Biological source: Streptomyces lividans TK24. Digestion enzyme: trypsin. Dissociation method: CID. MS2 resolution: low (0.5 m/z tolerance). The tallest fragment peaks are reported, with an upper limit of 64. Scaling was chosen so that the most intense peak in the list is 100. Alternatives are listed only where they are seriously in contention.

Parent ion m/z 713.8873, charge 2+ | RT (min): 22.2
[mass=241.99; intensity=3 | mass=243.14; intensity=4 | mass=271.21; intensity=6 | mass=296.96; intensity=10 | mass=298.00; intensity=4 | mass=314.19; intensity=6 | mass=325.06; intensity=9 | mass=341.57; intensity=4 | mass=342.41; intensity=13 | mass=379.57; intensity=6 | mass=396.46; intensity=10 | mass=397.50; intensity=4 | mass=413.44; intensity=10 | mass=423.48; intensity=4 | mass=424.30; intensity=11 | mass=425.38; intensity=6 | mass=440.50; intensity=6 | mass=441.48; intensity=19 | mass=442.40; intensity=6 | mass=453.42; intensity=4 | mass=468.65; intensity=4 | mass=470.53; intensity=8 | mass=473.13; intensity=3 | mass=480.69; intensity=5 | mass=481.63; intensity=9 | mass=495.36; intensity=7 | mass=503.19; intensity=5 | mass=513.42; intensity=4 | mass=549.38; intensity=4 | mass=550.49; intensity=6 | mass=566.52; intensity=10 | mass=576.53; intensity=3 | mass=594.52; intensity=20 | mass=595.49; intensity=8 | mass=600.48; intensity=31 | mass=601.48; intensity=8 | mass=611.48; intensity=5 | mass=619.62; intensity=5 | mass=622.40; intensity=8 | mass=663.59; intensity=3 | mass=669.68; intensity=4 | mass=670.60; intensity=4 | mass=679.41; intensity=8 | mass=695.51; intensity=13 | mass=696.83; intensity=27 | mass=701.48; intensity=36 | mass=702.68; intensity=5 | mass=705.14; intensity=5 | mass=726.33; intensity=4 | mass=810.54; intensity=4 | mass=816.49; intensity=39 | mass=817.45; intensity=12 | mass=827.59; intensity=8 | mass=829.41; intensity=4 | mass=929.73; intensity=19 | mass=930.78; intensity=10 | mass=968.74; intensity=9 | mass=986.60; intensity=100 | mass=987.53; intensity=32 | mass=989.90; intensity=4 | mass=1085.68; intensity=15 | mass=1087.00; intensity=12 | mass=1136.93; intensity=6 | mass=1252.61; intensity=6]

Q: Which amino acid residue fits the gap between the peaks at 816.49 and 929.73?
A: It works out to 113.24, which fits leucine or isoleucine (L/I) (residue mass 113.08).

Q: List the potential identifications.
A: VGNAVGLDTPASAVR
Certainty: very strong, 99%
Also possible: none found

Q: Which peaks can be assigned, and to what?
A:
* 271.21 = b(3)
* 342.41 = b(4) or y(7)-H2O++
* 413.44 = a(5)
* 423.48 = b(5)-H2O
* 424.30 = b(5)-NH3
* 441.48 = b(5)
* 442.40 = b(5) 13C
* 470.53 = a(6)
* 594.52 = b(7)-NH3
* 595.49 = b(7)-NH3 13C
* 600.48 = y(6)
* 601.48 = y(6) 13C
* 611.48 = b(7)
* 701.48 = y(7)
* 702.68 = y(7) 13C
* 705.14 = precursor-H2O++
* 810.54 = b(9)-NH3
* 816.49 = y(8)
* 817.45 = y(8) 13C
* 827.59 = b(9)
* 929.73 = y(9)
* 930.78 = y(9) 13C
* 986.60 = y(10)
* 987.53 = y(10) 13C
* 1085.68 = y(11)

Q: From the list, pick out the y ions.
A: y6, y7, y8, y9, y10 and y11.